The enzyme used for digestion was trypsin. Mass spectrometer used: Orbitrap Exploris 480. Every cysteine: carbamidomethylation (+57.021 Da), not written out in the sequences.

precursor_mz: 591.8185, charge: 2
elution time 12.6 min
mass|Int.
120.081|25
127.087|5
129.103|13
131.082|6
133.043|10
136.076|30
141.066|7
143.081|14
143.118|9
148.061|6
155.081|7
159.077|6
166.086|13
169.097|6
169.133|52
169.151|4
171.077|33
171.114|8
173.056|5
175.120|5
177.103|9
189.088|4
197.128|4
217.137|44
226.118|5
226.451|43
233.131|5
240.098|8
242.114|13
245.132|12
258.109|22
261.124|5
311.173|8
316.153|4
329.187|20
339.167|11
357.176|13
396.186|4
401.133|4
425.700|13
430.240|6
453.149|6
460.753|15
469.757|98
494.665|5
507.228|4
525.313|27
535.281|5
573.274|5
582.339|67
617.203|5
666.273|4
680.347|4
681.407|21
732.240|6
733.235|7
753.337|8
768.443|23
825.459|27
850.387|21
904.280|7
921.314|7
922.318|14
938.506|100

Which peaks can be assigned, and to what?
- internal GP-28, 127.09
- internal P[Oxidation]G-28, 143.08
- internal GP, 155.08
- internal PV-28, 169.13
- internal P[Oxidation]G, 171.08
- y1, 175.12
- internal PV, 197.13
- a2, 217.14
- internal P[Oxidation]GS-18, 240.10
- b2, 245.13
- internal P[Oxidation]GS, 258.11
- internal GPVG, 311.17
- y3, 329.19
- internal P[Oxidation]GSV, 357.18
- y10-18^2, 460.75
- y10^2, 469.76
- y5, 525.31
- y11^2, 535.28
- y6, 582.34
- y7, 681.41
- y8, 768.44
- y9, 825.46
- y10, 938.51

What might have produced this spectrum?
  LMP[Oxidation]GSVGPVGPR (confident)

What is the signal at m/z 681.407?
m/z 681.407 is assigned as y7, that is, the last 7 residues (VGPVGPR), charge 1+.

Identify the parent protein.
Collagen alpha-2(V) chain (COL5A2, P05997), residues 210 to 221.

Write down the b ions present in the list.
b2.